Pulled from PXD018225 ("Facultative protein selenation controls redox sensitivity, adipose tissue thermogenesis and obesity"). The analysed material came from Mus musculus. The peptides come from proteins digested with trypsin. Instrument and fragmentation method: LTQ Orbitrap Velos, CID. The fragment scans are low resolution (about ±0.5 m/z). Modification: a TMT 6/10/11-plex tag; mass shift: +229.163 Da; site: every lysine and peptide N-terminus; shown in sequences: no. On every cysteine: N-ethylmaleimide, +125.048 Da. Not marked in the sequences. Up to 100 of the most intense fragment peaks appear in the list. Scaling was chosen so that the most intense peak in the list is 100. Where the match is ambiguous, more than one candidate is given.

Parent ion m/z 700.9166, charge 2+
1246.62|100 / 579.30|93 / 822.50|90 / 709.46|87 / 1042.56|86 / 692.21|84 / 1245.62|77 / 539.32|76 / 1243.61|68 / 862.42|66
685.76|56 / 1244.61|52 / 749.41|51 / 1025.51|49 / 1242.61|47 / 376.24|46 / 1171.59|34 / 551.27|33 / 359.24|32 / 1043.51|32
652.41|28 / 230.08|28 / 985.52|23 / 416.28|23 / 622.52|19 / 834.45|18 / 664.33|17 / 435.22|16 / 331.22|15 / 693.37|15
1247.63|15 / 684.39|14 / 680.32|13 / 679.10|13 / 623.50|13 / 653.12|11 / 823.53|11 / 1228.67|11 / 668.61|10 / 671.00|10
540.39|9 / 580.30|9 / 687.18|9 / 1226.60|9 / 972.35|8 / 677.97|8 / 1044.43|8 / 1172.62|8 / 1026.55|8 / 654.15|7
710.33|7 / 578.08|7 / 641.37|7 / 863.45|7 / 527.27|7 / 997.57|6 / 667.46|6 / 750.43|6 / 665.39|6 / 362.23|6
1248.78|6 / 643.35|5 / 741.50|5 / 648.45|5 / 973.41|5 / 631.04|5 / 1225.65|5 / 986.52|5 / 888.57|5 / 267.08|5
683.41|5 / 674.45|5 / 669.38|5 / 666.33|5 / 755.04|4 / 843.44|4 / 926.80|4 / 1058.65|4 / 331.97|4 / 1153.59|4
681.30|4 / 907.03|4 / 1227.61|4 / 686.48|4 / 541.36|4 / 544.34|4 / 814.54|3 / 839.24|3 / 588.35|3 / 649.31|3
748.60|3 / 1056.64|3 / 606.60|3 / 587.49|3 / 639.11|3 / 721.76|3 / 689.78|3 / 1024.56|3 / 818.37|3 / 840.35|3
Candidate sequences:
1. EGYLGLYK (0.99)
Formula: C61[13C]8H107N11[15N]2O17 | Error: +5.0 ppm | Explained intensity: 54% | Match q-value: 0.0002 | Protein: Solute carrier family 25 member 16 (Slc25a16, Q8C0K5) | Order not shown by the fragments: none
Annotation:
b3: 579.30
y5: 822.50
y4: 709.46
y7: 1042.56
parent-H2O^2+: 692.21
y2: 539.32
b6: 862.42
b5: 749.41
b7: 1025.51
y1: 376.24
a3: 551.27
b1: 359.24
y7 isotope: 1043.51
y3: 652.41
y6: 985.52
b2: 416.28
a6: 834.45
a4: 664.33
a1: 331.22
y5 isotope: 823.53
y2 isotope: 540.39
b3 isotope: 580.30
b7 isotope: 1026.55
y4 isotope: 710.33
b6 isotope: 863.45
a7: 997.57
b5 isotope: 750.43
y6 isotope: 986.52
y7-H2O: 1024.56